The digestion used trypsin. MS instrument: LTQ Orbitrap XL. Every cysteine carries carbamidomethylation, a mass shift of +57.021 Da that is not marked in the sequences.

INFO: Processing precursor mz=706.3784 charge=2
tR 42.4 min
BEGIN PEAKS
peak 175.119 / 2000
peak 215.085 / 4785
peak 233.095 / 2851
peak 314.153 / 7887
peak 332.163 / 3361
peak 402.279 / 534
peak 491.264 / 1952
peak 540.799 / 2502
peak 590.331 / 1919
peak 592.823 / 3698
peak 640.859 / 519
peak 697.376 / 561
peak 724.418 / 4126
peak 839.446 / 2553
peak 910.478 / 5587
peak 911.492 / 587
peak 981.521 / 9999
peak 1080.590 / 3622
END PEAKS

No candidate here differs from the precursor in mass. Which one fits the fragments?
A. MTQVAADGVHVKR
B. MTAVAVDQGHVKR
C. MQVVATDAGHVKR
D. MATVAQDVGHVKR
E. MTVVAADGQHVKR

Answer: E, MTVVAADGQHVKR.

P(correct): 0.99
Ions assigned: 175.119 = y1, 215.085 = b2-H2O, 233.095 = b2, 314.153 = b3-H2O, 332.163 = b3, 402.279 = y3, 491.264 = y9++, 540.799 = y10++, 590.331 = y11++, 640.859 = y12++, 697.376 = precursor-H2O++, 724.418 = y6, 839.446 = y7, 910.478 = y8, 981.521 = y9, 1080.590 = y10